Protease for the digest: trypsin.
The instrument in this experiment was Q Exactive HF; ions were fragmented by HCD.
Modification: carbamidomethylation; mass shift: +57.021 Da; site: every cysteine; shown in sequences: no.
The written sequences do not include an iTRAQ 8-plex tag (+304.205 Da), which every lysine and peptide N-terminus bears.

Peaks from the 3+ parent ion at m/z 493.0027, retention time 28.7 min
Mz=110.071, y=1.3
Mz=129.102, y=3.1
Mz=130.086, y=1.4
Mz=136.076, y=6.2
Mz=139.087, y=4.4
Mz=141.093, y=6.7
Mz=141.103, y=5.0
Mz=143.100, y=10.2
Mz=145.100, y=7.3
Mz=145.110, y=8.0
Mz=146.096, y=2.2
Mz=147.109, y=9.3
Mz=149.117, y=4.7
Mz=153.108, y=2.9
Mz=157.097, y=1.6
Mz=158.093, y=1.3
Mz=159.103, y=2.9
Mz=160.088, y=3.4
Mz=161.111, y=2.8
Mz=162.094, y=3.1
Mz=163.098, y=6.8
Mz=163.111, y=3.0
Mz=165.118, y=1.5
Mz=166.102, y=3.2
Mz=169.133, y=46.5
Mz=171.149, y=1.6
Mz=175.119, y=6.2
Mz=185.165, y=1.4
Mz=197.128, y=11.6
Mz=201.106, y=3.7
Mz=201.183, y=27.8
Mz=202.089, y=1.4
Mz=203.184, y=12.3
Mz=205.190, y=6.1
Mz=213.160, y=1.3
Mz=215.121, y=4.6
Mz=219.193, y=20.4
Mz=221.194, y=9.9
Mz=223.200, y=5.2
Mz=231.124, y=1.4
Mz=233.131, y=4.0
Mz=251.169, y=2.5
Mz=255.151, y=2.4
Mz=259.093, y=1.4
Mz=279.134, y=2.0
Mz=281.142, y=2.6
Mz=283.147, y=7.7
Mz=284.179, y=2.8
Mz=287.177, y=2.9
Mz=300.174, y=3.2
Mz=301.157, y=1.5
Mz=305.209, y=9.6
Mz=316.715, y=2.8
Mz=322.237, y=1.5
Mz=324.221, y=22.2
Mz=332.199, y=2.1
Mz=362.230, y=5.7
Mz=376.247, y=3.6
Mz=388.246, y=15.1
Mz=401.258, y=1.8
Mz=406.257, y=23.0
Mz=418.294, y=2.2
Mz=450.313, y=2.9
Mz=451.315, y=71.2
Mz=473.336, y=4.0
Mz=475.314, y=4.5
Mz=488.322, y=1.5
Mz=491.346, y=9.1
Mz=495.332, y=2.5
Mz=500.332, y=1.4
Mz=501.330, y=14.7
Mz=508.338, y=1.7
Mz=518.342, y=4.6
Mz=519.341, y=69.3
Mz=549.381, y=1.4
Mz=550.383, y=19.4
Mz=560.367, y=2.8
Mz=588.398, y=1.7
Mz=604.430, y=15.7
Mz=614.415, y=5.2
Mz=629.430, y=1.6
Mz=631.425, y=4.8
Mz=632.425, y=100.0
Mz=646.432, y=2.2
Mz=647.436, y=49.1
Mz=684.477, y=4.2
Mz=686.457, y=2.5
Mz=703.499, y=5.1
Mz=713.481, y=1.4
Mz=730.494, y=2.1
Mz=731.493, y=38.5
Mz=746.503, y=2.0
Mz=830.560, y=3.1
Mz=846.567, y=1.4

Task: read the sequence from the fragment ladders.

The precursor is at m/z 493.0027, its charge is 3+, and its neutral mass is 1475.986 Da.

From a start of water plus a proton (19.018), the y ions read from the C-terminal end:
y1 451.315: +432.297 = K(+304.21)
y2 550.383: +99.068 = V
y3 647.436: +97.053 = P
y4 746.503: +99.067 = V
Spacing between the final y ion and MH+: 730.49 = residues not identified by this step

Here is the b series, read from the N-terminus and starting from a proton (1.007):
b1 406.257: +405.250 = T with the terminal +304.21
b2 519.341: +113.084 = L/I
b3 632.425: +113.084 = L/I
b4 731.493: +99.068 = V
b5 830.560: +99.067 = V
From the last b ion up to MH+ less water: 628.42 = residues not identified by this step

For the matched peptide, TLLVVPVK, the calculated mass is 1475.990 Da. Telling L from I takes more than these masses.

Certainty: 99%
Assigned peaks: {"169.133": "internal-VP-CO", "185.165": "internal-LV-CO", "197.128": "internal-VP", "213.160": "internal-LV", "305.209": "whole tag", "324.221": "y3 2+", "406.257": "b1", "451.315": "y1", "491.346": "a2", "501.330": "b2-H2O", "519.341": "b2", "550.383": "y2", "604.430": "a3", "614.415": "b3-H2O", "629.430": "y3-H2O", "632.425": "b3", "647.436": "y3", "703.499": "a4", "713.481": "b4-H2O", "731.493": "b4", "746.503": "y4", "830.560": "b5"}